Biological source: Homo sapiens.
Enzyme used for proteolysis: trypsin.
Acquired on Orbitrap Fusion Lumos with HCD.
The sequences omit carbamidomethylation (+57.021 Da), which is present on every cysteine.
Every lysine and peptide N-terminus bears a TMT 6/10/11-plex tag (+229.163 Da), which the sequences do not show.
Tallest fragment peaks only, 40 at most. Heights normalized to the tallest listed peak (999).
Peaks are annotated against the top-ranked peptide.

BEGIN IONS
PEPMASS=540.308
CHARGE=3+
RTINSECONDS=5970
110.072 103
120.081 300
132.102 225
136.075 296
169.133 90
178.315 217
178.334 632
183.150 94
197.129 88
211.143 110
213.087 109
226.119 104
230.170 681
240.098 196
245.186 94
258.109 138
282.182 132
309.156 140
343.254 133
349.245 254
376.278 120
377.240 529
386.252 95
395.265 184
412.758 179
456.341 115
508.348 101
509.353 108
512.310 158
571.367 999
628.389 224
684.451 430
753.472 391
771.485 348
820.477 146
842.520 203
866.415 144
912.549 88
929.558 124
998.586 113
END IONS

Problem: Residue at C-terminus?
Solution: L/I, leucine or isoleucine.

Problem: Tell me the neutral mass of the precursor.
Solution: Computed: 1617.902 Da. Method: (m/z − 1.00728) × 3.

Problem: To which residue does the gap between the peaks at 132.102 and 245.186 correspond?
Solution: Difference 113.084, in line with leucine or isoleucine (L/I) (residue mass 113.084).

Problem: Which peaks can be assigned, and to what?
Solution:
132.102,y1
245.186,y2
343.254,b1
456.341,b2
571.367,b3
684.451,b4
771.485,b5
842.520,b6
929.558,b7
753.472,b5-H2O
998.586,b8-H2O
230.170,tag ion

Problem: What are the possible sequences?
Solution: LLDISASSTEQIL
Chance of being right: 99%

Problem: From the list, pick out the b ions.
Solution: b1, b2, b3, b4, b5, b6 and b7.